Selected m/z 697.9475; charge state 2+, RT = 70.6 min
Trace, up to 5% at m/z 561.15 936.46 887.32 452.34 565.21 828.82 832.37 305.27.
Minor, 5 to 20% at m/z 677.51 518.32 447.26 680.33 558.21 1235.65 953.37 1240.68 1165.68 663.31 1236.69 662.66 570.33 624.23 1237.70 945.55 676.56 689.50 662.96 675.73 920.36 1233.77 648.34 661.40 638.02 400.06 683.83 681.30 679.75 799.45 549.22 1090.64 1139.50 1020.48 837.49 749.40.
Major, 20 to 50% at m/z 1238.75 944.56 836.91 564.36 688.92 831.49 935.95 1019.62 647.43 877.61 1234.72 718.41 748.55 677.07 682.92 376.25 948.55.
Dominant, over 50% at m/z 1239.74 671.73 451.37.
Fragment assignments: 376.25 b1 | 447.26 b2 | 451.37 y1 | 452.34 y1 iso1 | 518.32 b3 | 564.36 y2 | 565.21 y2 iso1 | 647.43 b4 | 648.34 b4 iso1 | 677.51 y3 | 688.92 precursor-H2O²⁺ | 718.41 b5 | 748.55 y4 | 749.40 y4 iso1 | 831.49 b6 | 832.37 b6 iso1 | 877.61 y5 | 944.56 b7 | 945.55 b7 iso1 | 948.55 y6 | 1019.62 y7 | 1020.48 y7 iso1
ID: [+304.2071]-AAAEALLK[+304.2071] (99%)
Mods: a TMTpro tag on the N-terminus and a TMTpro tag on K8
Formula: C51[13C]14H113N11[15N]4O17
Error: +1.0 ppm
Intensity explained: 40%
Bonds covered: 7 of 7
Organism: Streptomyces formicae
Order not fixed by the main ion series: none

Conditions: Species of origin: Streptomyces formicae. The sample: material: whole-cell biomass; medium: SFM agar; time: 5 days growth. Proteins were proteolysed with trypsin. Measured on Orbitrap Eclipse (CID). Expect fragment mass errors of up to 0.5 m/z.